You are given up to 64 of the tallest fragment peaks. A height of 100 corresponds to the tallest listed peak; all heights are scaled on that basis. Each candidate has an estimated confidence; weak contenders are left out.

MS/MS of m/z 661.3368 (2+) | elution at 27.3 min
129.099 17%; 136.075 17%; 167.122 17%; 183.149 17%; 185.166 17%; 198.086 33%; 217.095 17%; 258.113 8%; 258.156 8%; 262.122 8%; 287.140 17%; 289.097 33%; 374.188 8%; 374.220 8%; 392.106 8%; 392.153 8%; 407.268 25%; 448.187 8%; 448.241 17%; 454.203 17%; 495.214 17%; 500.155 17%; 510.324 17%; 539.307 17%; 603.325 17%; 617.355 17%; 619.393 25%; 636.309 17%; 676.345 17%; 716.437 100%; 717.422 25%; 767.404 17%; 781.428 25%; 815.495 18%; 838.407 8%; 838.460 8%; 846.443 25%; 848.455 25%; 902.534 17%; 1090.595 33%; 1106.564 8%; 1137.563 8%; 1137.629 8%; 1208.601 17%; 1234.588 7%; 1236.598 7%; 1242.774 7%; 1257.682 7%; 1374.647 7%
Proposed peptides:
#1 AC[Carbamidomethyl]GMSVPPVIYK: firm
Modifications: carbamidomethylation on C2
Matched intensity: 32%
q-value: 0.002
Protein: DNA ligase 1 (LOC101494073, A0A1S2Y8K7)
Protein positions: 348-359
Organism: Cicer arietinum
Neutral mass: 1320.659 Da
Stretches of unproven order: A1-C2, P8-K12
Ion assignments:
* 619.393 = y5
* 716.437 = y6
* 815.495 = y7
* 902.534 = y8
* 1090.595 = y10
* 289.097 = b3
* 407.268 = internal PPVI
* 136.075 = immonium Y

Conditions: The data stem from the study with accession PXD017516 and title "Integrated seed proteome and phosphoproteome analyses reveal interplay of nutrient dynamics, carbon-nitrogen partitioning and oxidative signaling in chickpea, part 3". This one is from Cicer arietinum. The enzyme used for digestion was trypsin. The spectra were recorded on TripleTOF 6600.